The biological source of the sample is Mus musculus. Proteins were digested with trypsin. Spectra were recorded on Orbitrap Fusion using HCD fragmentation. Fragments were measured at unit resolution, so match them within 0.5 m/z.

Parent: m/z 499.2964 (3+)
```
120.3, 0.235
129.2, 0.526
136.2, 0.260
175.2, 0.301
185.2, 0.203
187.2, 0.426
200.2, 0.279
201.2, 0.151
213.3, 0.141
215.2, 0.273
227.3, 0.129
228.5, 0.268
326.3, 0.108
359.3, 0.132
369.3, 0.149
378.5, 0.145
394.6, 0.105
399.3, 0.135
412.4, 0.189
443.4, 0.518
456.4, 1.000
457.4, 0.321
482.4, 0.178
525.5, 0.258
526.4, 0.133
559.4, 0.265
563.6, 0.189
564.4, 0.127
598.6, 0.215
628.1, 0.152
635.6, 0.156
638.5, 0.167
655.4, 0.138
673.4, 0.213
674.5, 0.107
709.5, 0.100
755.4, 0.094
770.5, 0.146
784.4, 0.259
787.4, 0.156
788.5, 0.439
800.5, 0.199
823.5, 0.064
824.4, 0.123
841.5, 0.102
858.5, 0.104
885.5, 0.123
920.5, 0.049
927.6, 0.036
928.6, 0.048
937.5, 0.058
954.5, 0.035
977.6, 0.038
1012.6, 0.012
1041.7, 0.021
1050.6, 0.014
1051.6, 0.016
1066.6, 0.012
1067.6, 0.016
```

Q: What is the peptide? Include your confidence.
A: AKLVILANNCPALR (prob. 0.99)

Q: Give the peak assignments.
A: y(4) (456.4); y(4) isotope (457.4); y(1) (175.2); b(2) (200.2); y(5) (559.4); b(5) (525.5); y(6) (673.4); b(4) or b(8)^2+ (412.4); b(6) (638.5); y(7) (787.4); y(7)-17 (770.5); y(6)-18 (655.4); y(3) (359.3); y(6) isotope (674.5); y(7)^2+ (394.6); y(8) (858.5); y(8)-17 (841.5); b(7) (709.5); b(8) (823.5); b(9) (937.5); y(9)-17 (954.5)

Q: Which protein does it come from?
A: Large ribosomal subunit protein eL30 (Rpl30, P62889), residues 43 to 56.

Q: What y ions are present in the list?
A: y1, y3, y4, y5, y6, y7 and y8.

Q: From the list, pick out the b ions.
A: b2, b5, b6, b7, b8 and b9.

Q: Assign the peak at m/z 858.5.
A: The ion y(8) accounts for m/z 858.5: the last 8 residues (ANNCPALR), charge 1+.